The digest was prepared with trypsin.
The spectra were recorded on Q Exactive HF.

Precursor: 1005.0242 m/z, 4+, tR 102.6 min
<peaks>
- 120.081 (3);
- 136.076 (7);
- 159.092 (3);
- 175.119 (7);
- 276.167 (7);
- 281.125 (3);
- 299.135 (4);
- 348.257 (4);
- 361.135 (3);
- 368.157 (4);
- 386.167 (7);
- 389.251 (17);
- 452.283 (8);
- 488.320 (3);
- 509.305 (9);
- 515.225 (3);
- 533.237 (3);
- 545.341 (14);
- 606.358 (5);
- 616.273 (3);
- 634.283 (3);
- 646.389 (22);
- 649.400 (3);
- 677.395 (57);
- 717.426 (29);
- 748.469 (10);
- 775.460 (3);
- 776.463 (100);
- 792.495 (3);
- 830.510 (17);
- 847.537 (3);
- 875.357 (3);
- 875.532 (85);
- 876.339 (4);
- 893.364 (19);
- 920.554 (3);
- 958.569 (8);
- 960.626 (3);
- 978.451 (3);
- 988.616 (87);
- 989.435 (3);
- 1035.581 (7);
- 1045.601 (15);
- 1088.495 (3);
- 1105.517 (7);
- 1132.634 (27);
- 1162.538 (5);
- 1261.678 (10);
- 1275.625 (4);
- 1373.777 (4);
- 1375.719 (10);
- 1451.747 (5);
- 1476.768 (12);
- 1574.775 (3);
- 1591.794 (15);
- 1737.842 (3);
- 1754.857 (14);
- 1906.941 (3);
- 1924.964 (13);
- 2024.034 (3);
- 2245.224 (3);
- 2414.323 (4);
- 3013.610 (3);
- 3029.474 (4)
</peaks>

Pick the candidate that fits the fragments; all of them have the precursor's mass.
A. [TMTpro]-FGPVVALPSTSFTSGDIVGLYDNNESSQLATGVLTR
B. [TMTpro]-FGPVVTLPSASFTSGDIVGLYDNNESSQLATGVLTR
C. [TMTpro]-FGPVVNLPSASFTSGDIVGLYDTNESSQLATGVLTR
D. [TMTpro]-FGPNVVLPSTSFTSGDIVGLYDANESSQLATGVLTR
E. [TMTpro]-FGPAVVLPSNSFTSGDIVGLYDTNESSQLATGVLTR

E, peptide [TMTpro]-FGPAVVLPSNSFTSGDIVGLYDTNESSQLATGVLTR. The number of matched b and y ions is 19 for A, 16 for B, 22 for C, 17 for D and 27 for E.

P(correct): 99%
Ion assignments:
120.081  imm. F
136.076  imm. Y
175.119  y1
276.167  y2
281.125  internal PSN-18
299.135  internal PSN
361.135  internal TSGD
386.167  internal PSNS
389.251  y3
452.283  b1
488.320  y4
509.305  b2
533.237  internal PSNSF
545.341  y5
606.358  b3
634.283  internal PSNSFT
646.389  y6
649.400  a4
677.395  b4
717.426  y7
748.469  a5
776.463  b5
830.510  y8
847.537  a6
875.532  b6
958.569  y9
960.626  a7
988.616  b7
1045.601  y10
1132.634  y11
1261.678  y12
1373.777  b11
1375.719  y13
1476.768  y14
1574.775  y15-17
1591.794  y15
1737.842  y16-17
1754.857  y16
1906.941  y18-18
1924.964  y18
2024.034  y19
2245.224  b20-18
3029.474  y29